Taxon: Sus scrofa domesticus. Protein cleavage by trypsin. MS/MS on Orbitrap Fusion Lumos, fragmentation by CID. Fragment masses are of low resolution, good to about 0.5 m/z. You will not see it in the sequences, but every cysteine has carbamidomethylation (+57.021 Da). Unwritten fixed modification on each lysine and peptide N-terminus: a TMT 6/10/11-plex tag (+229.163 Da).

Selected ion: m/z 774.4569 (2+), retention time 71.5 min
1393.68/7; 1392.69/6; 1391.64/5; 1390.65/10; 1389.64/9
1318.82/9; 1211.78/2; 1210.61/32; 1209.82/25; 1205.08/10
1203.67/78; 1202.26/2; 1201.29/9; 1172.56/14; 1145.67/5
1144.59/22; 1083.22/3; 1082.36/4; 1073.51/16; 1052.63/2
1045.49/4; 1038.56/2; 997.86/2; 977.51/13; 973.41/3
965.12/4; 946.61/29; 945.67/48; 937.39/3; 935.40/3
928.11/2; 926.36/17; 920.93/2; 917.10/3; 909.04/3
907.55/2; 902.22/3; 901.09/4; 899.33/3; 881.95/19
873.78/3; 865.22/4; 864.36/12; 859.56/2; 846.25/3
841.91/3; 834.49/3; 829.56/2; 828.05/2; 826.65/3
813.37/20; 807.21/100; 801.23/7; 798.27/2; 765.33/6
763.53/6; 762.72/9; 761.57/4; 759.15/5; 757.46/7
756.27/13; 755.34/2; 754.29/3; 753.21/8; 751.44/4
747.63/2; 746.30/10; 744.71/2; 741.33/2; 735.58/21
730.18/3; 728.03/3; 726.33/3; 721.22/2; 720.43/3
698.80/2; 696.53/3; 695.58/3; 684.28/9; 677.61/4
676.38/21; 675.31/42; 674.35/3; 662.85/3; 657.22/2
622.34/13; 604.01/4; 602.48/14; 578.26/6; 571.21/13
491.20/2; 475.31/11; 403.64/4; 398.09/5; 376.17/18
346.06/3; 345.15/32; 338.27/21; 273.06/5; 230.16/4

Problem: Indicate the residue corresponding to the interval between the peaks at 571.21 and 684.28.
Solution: Here the gap is 113.07, a match for leucine or isoleucine (L/I) with its residue mass of 113.08.

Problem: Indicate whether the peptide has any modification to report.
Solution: None to report.

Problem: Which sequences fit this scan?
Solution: DPEIELFVK (0.99)

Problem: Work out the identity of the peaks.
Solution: y1 376.17; y2 475.31; y3 622.34; y4 735.58; y5 864.36; y6 977.51; y8 1203.67; y8^2+ 602.48; b1 345.15; b3 571.21; b4 684.28; b5 813.37; b6 926.36; b7 1073.51; b8 1172.56; a7 1045.49; a8 1144.59; y5 M+1 865.22

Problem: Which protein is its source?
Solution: Chloride intracellular channel protein (A0A8D0QWH8), residues 13 to 21; it is shared, with other genes numbering 4.

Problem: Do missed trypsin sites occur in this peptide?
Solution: No.

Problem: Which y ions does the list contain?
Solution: y1, y2, y3, y4, y5, y6 and y8.